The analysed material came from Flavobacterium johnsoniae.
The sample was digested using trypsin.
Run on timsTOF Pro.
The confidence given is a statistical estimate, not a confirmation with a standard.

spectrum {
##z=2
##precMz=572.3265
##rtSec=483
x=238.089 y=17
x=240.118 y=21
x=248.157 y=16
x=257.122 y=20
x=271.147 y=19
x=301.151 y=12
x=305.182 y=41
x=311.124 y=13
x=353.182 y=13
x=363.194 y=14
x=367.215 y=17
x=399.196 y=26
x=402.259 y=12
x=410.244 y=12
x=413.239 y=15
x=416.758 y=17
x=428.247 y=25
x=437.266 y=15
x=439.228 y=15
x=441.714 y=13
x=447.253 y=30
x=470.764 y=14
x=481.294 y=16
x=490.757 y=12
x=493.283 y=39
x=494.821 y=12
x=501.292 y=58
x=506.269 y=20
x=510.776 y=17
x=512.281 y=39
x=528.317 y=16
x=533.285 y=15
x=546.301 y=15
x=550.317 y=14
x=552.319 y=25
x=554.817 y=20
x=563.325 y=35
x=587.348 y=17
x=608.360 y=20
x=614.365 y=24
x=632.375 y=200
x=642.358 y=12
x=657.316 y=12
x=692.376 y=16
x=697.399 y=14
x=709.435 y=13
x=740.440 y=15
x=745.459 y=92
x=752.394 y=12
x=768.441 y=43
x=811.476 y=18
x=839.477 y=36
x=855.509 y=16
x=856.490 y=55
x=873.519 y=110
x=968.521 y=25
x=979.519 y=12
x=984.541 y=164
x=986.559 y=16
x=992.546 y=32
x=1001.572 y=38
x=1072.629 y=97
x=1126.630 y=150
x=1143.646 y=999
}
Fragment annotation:
248.157	y2
305.182	y3
447.253	y5
632.375	y6
745.459	y7
873.519	y8
437.266	y8²⁺
1001.572	y9
501.292	y9²⁺
1072.629	y10
399.196	b4
512.281	b5
697.399	b6
768.441	b7
839.477	b8
614.365	y6-H2O
855.509	y8-H2O
856.490	y8-NH3
984.541	y9-NH3
979.519	b10-H2O
490.757	b10-NH3²⁺
740.440	a7
811.476	a8
563.325	precursor-H2O²⁺
1143.646	precursor
301.151	int AAGT
Sequence: AAQQLK[+57.0215]AAGTK - probable, 90%
PTMs: carbamidomethylation on K6
Mass error: -2.0 ppm
Backbone bonds with an ion: 9 of 10
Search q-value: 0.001
Protein match: Quinol:cytochrome c oxidoreductase iron-sulfur protein (SAMN05444388_101280, A0A1M5G6W1)
Location: 335-345
Protein's organism: Flavobacterium johnsoniae
Neutral mass: 1142.638 Da